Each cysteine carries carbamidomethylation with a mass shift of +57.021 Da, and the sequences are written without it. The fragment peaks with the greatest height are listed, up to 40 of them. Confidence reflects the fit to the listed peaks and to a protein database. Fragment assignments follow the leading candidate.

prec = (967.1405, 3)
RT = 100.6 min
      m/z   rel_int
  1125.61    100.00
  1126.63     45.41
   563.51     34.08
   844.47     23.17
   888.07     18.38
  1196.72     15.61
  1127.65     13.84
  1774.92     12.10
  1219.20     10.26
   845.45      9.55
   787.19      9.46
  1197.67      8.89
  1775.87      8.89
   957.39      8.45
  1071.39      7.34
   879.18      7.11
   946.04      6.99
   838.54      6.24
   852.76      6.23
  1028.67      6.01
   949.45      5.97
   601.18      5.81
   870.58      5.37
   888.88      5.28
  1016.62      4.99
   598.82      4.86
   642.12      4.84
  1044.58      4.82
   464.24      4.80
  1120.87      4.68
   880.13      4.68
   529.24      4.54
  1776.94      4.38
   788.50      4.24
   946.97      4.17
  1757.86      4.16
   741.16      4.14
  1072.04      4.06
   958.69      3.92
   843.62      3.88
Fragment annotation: 464.24 (y4), 563.51 (y11++), 598.82 (y12++), 601.18 (y5), 642.12 (b5-H2O), 787.19 (y7 or b13-H2O++), 843.62 (b14-H2O++), 844.47 (y8), 845.45 (y8 M+1), 852.76 (b14++), 888.07 (b15++), 957.39 (y9), 1044.58 (b8), 1071.39 (y20++), 1120.87 (y21++), 1125.61 (y11), 1126.63 (y11 M+1), 1196.72 (y12), 1197.67 (y12 M+1), 1757.86 (b15-NH3), 1774.92 (b15), 1775.87 (b15 M+1)
Proposed peptide: ECQELVERTGIDCLAPALGSVHGPYK (fairly confident, 90%)
Modified residues: only the fixed ones
Chemical formula: C124H199N35O41S2
Calculated monoisotopic mass: 2898.4004 Da
Precursor mass error: -0.3 ppm
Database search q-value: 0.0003
Protein: Probable fructose-bisphosphate aldolase (fbaA, P13243)
Neutral mass: 2898.400 Da
Stretches of unproven order: E1-L5, E7-R8, T9-L14, P16-A17, G19-V21, G23-K26

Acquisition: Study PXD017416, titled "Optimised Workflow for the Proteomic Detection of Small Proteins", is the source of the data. The sample was obtained from Bacillus subtilis subsp. subtilis str. 168. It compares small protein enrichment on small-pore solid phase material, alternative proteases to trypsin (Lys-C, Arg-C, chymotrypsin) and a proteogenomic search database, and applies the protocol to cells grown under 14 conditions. Proteins were cut into peptides with trypsin. The fragmentation method was CID. Fragment m/z values are accurate only to about 0.5.